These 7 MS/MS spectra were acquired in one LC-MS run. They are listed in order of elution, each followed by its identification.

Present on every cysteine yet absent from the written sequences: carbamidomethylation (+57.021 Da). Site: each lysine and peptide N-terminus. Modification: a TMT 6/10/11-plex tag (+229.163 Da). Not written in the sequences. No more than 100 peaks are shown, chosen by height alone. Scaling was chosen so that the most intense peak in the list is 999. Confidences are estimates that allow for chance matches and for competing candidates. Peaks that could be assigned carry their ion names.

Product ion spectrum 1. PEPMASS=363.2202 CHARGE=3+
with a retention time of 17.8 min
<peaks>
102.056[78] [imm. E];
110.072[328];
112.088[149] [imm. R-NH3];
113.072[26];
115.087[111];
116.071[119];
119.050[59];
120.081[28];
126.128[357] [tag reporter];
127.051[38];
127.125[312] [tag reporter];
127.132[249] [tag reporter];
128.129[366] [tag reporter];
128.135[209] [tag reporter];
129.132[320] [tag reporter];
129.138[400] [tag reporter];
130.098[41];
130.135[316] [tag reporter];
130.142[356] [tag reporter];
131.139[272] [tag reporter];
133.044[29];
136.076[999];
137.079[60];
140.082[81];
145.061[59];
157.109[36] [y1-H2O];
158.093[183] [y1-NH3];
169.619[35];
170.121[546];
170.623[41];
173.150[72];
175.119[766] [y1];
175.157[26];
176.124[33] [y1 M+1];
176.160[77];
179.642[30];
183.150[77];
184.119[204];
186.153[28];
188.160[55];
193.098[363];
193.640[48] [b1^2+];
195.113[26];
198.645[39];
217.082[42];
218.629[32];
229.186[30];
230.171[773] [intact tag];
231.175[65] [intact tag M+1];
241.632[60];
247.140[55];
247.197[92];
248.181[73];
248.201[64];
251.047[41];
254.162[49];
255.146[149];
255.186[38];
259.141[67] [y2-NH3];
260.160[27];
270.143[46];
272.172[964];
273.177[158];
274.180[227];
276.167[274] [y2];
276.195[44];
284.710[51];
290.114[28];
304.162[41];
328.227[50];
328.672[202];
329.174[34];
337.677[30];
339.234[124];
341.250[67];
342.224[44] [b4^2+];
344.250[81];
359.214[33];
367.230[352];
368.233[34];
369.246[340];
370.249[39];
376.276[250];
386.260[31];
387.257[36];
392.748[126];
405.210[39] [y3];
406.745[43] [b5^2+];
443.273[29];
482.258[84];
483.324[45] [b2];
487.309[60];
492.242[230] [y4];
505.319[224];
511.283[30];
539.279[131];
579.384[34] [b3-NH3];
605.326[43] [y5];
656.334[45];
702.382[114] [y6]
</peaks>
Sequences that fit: {"RPISETR": 0.98}
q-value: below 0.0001
Observed mass: 1086.639 Da

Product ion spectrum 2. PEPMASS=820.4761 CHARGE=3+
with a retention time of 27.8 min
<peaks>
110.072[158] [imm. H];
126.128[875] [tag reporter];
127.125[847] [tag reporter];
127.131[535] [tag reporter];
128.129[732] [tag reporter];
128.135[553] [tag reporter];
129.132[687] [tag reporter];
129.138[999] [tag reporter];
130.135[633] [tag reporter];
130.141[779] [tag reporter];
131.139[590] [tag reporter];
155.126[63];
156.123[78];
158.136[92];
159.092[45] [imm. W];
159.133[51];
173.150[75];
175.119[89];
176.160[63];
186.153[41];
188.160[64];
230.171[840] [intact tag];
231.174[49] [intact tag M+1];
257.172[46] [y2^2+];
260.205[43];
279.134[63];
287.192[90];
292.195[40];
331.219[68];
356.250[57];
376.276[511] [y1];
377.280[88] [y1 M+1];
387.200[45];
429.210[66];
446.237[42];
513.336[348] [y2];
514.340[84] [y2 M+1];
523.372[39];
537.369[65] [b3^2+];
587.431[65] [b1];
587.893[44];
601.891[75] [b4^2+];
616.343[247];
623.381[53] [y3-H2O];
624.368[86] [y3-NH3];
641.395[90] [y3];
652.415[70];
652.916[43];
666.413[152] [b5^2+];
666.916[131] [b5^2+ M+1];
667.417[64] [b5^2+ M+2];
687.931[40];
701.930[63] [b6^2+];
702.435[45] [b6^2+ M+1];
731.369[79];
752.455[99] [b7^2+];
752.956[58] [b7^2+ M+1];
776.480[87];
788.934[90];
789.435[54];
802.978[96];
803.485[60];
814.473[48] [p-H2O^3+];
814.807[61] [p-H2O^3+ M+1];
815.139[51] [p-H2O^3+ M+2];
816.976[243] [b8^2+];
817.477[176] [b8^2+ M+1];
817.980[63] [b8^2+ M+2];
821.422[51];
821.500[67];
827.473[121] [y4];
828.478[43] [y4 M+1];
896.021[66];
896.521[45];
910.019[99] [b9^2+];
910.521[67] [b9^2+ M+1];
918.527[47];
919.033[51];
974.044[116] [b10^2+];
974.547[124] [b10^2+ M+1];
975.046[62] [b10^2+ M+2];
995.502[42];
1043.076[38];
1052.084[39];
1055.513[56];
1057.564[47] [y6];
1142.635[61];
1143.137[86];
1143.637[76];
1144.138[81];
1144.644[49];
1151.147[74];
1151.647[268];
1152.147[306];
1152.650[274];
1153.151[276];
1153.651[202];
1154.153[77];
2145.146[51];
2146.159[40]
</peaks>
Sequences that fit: {"KKEEEATEWQHK": 0.99}
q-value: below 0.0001
Protein match: Radixin (Rdx, P26043)
Species: Mus musculus
Observed mass: 2458.406 Da

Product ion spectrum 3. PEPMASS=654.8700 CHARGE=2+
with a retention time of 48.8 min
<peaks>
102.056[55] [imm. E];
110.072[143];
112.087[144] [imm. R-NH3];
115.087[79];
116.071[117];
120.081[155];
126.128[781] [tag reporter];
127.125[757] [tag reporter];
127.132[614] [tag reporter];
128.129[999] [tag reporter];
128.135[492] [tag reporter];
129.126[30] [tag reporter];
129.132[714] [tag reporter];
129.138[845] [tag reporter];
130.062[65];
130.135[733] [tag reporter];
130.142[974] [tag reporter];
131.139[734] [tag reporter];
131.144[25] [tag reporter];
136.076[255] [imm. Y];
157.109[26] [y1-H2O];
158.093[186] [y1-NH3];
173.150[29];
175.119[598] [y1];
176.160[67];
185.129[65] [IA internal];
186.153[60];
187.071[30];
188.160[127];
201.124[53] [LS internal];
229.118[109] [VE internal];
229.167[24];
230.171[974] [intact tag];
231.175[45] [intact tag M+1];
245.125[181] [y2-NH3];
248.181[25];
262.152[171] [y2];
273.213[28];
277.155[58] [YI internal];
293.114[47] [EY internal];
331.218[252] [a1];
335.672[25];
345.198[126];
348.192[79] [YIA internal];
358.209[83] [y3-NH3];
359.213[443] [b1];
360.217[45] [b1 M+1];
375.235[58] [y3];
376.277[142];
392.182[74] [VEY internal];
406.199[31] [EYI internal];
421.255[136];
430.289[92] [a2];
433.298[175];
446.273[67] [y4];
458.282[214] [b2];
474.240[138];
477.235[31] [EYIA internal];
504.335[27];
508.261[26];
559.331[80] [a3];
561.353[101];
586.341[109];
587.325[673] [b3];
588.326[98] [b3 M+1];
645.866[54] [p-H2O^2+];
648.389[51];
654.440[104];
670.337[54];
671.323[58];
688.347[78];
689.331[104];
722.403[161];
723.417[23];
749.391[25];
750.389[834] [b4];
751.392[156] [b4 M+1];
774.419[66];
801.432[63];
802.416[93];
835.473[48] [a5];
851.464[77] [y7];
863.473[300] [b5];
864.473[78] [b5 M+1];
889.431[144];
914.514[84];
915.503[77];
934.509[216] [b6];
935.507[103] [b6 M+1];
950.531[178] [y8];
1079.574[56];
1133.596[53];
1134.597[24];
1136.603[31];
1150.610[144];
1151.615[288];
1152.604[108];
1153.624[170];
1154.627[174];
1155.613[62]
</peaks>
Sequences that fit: {"EVEYIALSR": 0.90}
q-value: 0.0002
Protein match: von Willebrand factor A domain-containing protein 8 (Vwa8, Q8CC88)
Species: Mus musculus
Observed mass: 1307.725 Da

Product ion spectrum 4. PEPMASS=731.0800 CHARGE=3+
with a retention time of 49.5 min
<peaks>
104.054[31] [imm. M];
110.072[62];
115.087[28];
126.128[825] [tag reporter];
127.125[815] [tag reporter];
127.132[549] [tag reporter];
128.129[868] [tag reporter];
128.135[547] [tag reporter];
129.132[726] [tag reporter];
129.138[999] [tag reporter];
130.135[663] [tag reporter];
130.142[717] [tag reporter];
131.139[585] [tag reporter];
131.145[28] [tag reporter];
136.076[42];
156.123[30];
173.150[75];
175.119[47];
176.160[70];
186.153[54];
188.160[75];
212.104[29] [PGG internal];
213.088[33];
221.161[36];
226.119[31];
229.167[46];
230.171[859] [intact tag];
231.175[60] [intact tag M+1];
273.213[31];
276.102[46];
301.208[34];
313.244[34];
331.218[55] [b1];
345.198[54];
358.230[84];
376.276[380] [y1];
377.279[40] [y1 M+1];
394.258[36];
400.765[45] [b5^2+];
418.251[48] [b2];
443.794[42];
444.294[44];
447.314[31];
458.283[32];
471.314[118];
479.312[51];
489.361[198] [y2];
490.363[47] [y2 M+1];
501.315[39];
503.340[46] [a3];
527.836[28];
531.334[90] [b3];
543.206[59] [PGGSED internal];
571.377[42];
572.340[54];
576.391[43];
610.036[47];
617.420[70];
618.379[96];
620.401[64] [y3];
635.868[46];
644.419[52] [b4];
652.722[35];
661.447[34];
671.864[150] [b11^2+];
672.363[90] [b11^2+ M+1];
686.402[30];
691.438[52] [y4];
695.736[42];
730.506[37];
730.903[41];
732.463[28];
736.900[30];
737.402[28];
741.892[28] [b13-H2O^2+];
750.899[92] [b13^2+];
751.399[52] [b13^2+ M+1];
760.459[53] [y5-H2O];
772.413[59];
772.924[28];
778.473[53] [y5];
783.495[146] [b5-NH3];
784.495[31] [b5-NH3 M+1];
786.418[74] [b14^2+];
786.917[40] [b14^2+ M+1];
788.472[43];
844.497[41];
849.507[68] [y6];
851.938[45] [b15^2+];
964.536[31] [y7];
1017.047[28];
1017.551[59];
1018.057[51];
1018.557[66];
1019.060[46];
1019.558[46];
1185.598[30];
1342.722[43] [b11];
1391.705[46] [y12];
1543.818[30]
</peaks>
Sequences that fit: {"TSILRPGGSEDASAMLK": 0.99}
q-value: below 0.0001
Protein match: Thimet oligopeptidase (Thop1, Q8C1A5)
Species: Mus musculus
Observed mass: 2190.218 Da

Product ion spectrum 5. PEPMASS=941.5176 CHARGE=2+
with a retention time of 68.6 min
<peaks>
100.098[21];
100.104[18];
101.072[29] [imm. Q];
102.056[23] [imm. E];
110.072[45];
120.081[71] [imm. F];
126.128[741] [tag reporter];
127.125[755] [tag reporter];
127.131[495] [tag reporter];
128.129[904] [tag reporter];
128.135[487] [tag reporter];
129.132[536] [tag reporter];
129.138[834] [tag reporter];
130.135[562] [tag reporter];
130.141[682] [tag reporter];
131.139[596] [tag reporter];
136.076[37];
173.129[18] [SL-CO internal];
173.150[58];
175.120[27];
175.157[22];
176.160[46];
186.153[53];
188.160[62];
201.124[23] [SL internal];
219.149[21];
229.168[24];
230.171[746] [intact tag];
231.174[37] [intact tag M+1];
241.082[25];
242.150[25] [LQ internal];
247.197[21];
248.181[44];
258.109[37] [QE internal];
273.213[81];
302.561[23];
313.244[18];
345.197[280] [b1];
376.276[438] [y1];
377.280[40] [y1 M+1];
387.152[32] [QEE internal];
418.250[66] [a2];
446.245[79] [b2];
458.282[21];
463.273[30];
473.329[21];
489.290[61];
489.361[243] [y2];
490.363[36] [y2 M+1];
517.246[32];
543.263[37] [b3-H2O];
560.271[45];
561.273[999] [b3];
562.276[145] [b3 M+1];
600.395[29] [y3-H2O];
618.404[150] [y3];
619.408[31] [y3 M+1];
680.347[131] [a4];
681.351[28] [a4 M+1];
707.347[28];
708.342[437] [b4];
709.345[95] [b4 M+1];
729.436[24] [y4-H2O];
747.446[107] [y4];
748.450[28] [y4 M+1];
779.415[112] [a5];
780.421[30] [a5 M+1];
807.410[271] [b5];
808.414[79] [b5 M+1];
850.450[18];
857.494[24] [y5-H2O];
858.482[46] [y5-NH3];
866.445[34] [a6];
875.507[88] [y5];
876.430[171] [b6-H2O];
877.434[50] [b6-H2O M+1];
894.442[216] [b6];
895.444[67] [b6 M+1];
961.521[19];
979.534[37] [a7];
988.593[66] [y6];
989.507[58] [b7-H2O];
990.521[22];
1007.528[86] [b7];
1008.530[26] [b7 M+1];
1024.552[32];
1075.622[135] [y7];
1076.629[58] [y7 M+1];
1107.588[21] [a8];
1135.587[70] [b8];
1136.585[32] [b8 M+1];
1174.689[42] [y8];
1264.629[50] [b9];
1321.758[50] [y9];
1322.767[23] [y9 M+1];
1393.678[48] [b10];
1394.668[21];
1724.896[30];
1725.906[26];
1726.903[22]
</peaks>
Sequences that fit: {"DTDFVSLQEELK": 0.99}
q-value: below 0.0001
Protein match: Sarcolemmal membrane-associated protein (Slmap, Q3URD3)
Species: Mus musculus
Observed mass: 1881.021 Da

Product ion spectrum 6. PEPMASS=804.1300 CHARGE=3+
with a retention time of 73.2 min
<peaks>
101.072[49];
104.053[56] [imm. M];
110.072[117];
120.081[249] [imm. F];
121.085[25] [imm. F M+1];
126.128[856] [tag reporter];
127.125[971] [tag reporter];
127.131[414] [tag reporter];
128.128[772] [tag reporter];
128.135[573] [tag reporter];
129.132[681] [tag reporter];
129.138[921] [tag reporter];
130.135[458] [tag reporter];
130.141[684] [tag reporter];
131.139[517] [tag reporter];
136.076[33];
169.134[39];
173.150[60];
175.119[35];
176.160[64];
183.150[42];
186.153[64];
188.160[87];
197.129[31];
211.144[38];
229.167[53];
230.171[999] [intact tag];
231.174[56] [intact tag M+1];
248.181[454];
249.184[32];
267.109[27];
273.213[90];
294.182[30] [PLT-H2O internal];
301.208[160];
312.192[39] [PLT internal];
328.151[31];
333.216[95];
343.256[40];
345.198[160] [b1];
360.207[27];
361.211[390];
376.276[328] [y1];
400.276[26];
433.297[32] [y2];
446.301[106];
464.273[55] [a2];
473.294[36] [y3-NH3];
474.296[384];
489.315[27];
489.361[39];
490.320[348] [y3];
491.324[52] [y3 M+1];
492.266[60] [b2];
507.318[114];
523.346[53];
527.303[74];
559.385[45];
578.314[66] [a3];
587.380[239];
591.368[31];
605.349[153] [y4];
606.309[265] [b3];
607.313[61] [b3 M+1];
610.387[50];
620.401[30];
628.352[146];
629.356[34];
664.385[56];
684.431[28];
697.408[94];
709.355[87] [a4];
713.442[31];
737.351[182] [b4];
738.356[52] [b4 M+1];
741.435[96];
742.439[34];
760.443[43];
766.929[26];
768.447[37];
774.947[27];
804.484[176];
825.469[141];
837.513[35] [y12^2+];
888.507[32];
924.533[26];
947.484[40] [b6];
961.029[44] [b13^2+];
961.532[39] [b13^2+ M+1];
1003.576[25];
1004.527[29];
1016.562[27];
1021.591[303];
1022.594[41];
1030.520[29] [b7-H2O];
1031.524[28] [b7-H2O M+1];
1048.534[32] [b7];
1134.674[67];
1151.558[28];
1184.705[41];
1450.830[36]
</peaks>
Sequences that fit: {"DFNMPLTISSLKDGGK": 0.99}
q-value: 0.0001
Protein match: PDZ and LIM domain protein 5 (Pdlim5, Q8CI51)
Species: Mus musculus
Observed mass: 2409.368 Da

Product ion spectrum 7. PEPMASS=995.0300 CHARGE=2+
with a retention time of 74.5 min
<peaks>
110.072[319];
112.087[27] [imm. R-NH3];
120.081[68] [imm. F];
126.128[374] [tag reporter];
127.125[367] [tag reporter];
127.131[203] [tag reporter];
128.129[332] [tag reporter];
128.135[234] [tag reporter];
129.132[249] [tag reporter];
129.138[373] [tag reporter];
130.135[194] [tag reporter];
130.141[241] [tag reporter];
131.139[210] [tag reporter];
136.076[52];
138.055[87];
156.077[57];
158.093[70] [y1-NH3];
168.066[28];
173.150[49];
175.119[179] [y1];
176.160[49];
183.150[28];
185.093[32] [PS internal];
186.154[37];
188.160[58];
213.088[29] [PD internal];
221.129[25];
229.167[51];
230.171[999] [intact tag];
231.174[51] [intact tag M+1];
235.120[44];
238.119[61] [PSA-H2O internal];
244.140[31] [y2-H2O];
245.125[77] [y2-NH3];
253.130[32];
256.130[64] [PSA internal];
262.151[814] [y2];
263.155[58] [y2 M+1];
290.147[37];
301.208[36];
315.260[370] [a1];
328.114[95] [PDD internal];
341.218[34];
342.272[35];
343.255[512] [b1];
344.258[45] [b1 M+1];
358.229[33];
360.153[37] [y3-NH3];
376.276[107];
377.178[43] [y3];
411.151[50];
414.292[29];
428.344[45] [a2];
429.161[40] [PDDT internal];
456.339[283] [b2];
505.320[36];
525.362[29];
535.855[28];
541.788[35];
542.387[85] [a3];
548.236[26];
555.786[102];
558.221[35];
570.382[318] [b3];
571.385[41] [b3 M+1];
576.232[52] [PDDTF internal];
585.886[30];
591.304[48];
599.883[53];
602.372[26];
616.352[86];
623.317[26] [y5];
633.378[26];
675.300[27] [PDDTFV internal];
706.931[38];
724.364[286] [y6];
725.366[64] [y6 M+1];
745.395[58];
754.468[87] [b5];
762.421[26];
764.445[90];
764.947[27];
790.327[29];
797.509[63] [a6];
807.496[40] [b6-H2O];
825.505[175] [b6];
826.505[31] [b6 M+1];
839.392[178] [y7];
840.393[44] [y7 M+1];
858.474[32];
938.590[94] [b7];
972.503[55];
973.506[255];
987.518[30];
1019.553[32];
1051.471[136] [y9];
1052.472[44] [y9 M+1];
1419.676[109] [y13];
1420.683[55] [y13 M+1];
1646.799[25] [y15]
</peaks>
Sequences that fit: {"ILNPSAIPDDTFVDSR": 0.99}
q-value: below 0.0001
Protein match: Myosin-7B (Myh7b, A2AQP0)
Species: Mus musculus
Observed mass: 1988.045 Da

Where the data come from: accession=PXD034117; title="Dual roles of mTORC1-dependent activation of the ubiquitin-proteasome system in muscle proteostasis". The sample material stems from Mus musculus. Experimental condition: material: skeletal muscle. The proteins had been digested by trypsin. Acquisition was done on Q Exactive HF.